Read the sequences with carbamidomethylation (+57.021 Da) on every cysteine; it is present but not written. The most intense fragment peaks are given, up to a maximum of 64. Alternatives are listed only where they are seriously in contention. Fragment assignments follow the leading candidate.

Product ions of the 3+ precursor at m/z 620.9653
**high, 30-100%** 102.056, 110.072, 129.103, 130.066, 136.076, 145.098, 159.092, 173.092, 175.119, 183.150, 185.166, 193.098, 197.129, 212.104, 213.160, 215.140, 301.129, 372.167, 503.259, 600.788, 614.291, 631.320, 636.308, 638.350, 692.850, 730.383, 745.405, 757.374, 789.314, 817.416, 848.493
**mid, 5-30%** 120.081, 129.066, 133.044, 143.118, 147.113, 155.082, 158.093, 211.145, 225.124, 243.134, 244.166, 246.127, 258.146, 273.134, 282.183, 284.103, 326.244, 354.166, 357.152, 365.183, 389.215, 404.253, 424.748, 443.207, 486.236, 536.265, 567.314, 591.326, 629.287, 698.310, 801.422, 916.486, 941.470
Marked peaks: 136.076 imm(Y) | 110.072 imm(H) | 301.129 b2 | 129.103 y1-H2O | 730.383 y6 | 372.167 b3 | 159.092 imm(W) | 614.291 y5-NH3 | 789.314 b6 | 631.320 y5 | 503.259 y4 | 443.207 b4 | 147.113 y1 | 133.044 imm(C(cam)) | 801.422 y7 | 629.287 b5 | 486.236 y4-NH3 | 273.134 a2 | 941.470 y9-H2O | 389.215 y3 | 258.146 y2-NH3 | 357.152 int QNN
First choice: YHAAWCLGTAVQNNQK
Confidence in the match: 99%
Intensity explained: 36%
Backbone bonds with an ion: 11 of 15
Protein match: Hsp70 nucleotide exchange factor fes-1 (fes-1, Q9C239)
Position in protein: 141-156
Protein's organism: Neurospora crassa

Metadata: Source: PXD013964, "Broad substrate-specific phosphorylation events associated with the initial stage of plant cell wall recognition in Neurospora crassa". Sample origin: Neurospora crassa. The digestion used trypsin. What were the spectra measured on? Q Exactive.